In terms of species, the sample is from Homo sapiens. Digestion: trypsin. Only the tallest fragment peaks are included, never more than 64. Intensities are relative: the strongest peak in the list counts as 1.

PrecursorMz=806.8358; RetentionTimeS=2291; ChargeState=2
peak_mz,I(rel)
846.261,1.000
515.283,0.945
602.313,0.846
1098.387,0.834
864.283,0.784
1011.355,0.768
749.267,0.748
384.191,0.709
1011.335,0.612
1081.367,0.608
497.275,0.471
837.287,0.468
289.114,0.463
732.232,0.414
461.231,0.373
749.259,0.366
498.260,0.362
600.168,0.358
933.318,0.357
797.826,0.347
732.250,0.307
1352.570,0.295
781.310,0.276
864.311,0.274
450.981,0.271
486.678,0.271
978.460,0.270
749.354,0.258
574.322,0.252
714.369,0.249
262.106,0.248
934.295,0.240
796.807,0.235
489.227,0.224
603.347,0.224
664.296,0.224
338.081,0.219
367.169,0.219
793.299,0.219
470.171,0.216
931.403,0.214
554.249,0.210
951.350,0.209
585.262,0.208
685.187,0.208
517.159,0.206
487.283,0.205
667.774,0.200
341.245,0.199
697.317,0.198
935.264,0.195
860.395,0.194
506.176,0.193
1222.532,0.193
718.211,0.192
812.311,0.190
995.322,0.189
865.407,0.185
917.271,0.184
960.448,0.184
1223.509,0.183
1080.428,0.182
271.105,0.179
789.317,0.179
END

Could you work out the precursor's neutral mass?
Multiplying (m/z − 1.00728) by 2 gives a neutral mass of 1611.657 Da.

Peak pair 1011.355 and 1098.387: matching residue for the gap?
The difference is 87.032, which corresponds to serine (S), residue mass 87.032.

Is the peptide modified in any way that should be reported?
No, there is none to report.

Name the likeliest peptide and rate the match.
NSSLLSFDNEDENE
Probability correct: 0.99

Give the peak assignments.
m/z 262.106: y2
m/z 271.105: b3-H2O
m/z 289.114: b3
m/z 384.191: b4-H2O
m/z 497.275: b5-H2O
m/z 498.260: b5-NH3
m/z 506.176: y4
m/z 515.283: b5
m/z 574.322: a6
m/z 602.313: b6
m/z 732.232: y6-NH3
m/z 749.259: y6
m/z 797.826: precursor-H2O^2
m/z 846.261: y7-H2O
m/z 864.283: y7
m/z 960.448: b9-H2O
m/z 978.460: b9
m/z 1011.355: y8
m/z 1081.367: y9-NH3
m/z 1098.387: y9
m/z 1222.532: b11